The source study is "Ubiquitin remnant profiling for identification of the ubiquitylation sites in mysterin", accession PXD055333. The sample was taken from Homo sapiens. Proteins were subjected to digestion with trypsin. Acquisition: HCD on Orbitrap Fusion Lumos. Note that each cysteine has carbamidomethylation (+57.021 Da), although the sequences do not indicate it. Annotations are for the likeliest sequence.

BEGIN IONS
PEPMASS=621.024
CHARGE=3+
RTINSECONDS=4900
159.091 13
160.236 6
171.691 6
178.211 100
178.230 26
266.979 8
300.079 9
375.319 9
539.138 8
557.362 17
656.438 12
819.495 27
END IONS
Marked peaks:
* 557.362 = y5
* 656.438 = y6 +V
* 819.495 = y7 +Y
* 159.091 = imm(W)
Putative peptide: LTNK(+114.04)ATLWYVPLSLK
Confidence in the match: 60%